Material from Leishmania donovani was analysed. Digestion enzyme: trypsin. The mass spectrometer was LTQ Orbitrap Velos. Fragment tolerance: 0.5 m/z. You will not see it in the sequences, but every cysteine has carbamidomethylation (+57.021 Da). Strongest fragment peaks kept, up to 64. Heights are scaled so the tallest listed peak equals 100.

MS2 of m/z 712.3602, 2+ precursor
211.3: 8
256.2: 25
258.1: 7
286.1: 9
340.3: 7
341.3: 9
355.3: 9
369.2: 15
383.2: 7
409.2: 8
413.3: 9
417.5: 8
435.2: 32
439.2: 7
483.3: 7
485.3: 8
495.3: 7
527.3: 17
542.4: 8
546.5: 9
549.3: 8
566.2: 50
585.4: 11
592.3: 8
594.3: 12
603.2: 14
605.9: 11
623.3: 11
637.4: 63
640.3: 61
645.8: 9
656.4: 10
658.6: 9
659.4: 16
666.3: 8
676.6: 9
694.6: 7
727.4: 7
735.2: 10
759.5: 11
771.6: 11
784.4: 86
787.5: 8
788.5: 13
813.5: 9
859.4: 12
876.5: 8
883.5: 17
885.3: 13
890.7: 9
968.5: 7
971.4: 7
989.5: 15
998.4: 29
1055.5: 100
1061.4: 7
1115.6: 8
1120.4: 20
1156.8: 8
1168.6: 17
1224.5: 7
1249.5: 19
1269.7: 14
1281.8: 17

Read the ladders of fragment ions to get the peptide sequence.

In neutral form, the 2+ precursor at m/z 712.3602 has a mass of 1422.706 Da.

y ladder, read from the C-terminal end, beginning with water plus a proton (19.018):
y? 435.2: +416.2 = unidentified residues
y? 566.2: +131.0 = M
y? 637.4: +71.2 = A
y? 784.4: +147.0 = F
y? 883.5: +99.1 = V
y? 998.4: +114.9 = D
y? 1055.5: +57.1 = G
y? 1168.6: +113.1 = L/I
y? 1281.8: +113.2 = L/I
Last y ion to MH+: 141.9 = possibly A + A

The b series is read from the N-terminus and starts from a proton (1.007):
b? 256.2: +255.2 = a gap consistent with R + V
b? 369.2: +113.0 = L/I
b? 640.3: +271.1 = a gap consistent with D + R
b? 787.5: +147.2 = F
b? 989.5: +202.0 = a gap consistent with A + M, or D + S, or T + T
b? 1120.4: +130.9 = M
b? 1249.5: +129.1 = E
Whole peptide (MH+, less water) minus the last b ion: 156.2 = R

Sequence with mass gaps: <gap 141.9>LLGDVFAMMER. Any L could be I.

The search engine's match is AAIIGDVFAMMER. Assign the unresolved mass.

AA accounts for the 141.9 gap (calc. 142.074).
Whole peptide: calculated 1422.700 Da, measured 1422.706.

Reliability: secure, 99%
Explained peaks:
b3: 256.2
y2-H2O: 286.1
a4: 341.3
b4: 369.2
y3: 435.2
y4-NH3: 549.3
y4: 566.2
y5: 637.4
b7: 640.3
a8: 759.5
y6: 784.4
b8: 787.5
y7: 883.5
b10-H2O: 971.4
b10: 989.5
y8: 998.4
y9: 1055.5
b11: 1120.4
y10: 1168.6
b12: 1249.5
y11: 1281.8